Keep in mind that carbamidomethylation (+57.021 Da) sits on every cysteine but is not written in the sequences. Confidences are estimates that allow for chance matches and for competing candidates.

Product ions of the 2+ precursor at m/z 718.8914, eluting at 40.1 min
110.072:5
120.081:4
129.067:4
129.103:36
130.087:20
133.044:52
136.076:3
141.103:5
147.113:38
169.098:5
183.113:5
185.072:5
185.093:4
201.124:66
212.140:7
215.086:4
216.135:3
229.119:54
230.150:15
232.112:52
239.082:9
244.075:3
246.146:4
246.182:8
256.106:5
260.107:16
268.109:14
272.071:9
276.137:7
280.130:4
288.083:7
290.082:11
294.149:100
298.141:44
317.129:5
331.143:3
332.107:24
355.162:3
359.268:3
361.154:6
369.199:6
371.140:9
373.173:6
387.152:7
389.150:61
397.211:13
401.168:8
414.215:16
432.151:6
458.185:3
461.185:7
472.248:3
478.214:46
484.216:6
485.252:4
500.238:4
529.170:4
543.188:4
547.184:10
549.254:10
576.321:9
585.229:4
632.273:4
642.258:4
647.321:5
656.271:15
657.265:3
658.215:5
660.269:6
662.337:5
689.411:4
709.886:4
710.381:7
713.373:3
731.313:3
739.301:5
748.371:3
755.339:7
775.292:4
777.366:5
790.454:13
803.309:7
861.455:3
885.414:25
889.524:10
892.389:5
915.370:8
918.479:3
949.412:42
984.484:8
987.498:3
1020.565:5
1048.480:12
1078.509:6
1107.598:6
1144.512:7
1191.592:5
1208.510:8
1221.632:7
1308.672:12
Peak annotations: 147.113 -> y1 +K; 246.182 -> y2 +V; 359.268 -> y3 +L; 576.321 -> y5 +GC; 689.411 -> y6 +L; 790.454 -> y7 +T; 889.524 -> y8 +V; 1020.565 -> y9 +M; 1107.598 -> y10 +S; 1221.632 -> y11 +N; 1308.672 -> y12 +S; 216.135 -> b2 +KS; 647.321 -> b6; 748.371 -> b7 +T; 861.455 -> b8 +L; 918.479 -> b9 +G; 1078.509 -> b10 +C; 1191.592 -> b11 +L; 129.103 -> y1-H2O; 130.087 -> y1-NH3; 709.886 -> precursor-H2O++; 710.381 -> precursor-NH3++; 133.044 -> C(cam) immonium
Top hit: KSNSMVTLGCLVK
Certainty: 90%
PTMs: only the fixed ones | Calculated monoisotopic mass: 1435.7527 Da | Precursor error: +10.8 ppm | Share of listed intensity explained: 22% | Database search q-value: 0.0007 | Observed mass: 1435.768 Da | Residues the ladder does not order: none

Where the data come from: The sample was sourced from Homo sapiens. enzyme=trypsin. Tandem mass spectra were obtained on Q Exactive by means of HCD fragmentation.